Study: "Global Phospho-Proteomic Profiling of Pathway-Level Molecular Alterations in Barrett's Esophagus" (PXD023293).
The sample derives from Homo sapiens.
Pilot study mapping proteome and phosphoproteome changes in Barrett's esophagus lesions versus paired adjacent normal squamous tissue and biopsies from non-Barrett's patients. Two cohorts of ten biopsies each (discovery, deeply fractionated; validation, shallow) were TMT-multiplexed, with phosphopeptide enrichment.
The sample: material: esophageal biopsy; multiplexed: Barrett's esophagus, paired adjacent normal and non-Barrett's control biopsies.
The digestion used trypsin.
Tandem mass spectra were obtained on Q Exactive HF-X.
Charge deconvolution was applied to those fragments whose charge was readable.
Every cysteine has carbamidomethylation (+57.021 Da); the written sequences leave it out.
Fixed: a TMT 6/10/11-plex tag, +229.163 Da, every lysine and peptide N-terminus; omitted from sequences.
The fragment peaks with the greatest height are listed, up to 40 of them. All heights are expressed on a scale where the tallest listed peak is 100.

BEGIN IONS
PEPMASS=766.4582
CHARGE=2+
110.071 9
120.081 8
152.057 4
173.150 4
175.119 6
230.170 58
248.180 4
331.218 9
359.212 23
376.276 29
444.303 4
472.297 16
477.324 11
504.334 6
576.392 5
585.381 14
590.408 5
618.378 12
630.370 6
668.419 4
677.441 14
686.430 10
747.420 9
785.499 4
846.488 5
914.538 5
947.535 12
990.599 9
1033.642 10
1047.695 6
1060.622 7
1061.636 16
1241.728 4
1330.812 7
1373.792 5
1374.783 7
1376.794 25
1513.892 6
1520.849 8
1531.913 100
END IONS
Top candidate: ELLTVENQK (99%)
Modified residues: only the fixed ones
Calculated mass: 1530.9023 Da
Intensity explained: 65%
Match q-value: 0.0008
Protein match: CAP-Gly domain-containing linker protein 1 (CLIP1, P30622)
Residues: 1142-1150
Species: Homo sapiens
Residues whose order the peaks leave open: none
Annotation: 376.276 -> y1 +K, 504.334 -> y2 +Q, 618.378 -> y3 +N, 747.420 -> y4 +E, 846.488 -> y5 +V, 947.535 -> y6 +T, 1060.622 -> y7 +L, 359.212 -> b1 +E, 472.297 -> b2 +L, 585.381 -> b3 +L, 686.430 -> b4 +T, 785.499 -> b5 +V, 914.538 -> b6 +E, 668.419 -> b4-H2O, 331.218 -> a1, 444.303 -> a2, 1531.913 -> parent, 230.170 -> cleaved tag